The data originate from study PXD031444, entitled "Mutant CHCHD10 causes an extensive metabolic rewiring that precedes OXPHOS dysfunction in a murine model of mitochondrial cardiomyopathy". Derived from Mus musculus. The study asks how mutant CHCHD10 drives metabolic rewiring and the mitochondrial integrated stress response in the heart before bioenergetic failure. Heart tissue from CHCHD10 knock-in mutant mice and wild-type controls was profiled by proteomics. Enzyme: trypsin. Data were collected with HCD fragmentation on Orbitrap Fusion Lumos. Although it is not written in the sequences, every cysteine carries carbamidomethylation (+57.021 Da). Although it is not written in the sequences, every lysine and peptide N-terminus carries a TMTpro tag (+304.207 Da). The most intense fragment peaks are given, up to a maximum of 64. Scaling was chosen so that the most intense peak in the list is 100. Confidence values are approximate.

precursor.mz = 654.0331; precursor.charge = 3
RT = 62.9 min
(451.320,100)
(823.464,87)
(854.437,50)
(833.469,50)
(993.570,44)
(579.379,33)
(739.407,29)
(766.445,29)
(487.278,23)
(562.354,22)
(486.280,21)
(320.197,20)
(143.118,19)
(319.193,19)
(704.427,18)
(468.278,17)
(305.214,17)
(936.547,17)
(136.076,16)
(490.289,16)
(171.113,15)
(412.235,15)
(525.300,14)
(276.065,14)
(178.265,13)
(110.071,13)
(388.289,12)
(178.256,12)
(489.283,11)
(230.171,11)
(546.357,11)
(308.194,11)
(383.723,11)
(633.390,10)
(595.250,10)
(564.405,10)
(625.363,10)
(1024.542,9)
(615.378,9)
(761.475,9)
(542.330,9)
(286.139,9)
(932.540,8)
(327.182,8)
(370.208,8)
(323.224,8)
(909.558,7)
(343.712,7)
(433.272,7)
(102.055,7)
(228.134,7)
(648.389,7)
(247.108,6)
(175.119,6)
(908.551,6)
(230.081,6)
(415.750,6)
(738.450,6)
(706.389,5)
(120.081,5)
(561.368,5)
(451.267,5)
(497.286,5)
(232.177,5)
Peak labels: 451.320 = y(1), 579.379 = y(2), 739.407 = y(3), 370.208 = y(3) 2+, 854.437 = y(4), 1024.542 = y(6), 468.278 = b(1), 525.300 = b(2), 766.445 = b(4), 823.464 = b(5), 936.547 = b(6), 993.570 = b(7), 561.368 = y(2)-H2O, 562.354 = y(2)-NH3, 625.363 = a(3), 738.450 = a(4), 908.551 = a(6), 143.118 = int. LG-CO, 171.113 = int. LG, 228.134 = int. GLG, 276.065 = int. DC, 286.139 = int. GID, 136.076 = Y immonium, 305.214 = cleaved tag
Best match: YGQLGLGIDCQK
Conf.: confident
Other possibilities: n/a
Modifications: only the fixed ones
Calculated monoisotopic mass: 1959.0745 Da
Explained intensity: 56%
Bonds covered: 10 of 11
Observed mass: 1959.077 Da
Order not shown by the fragments: Q3-L4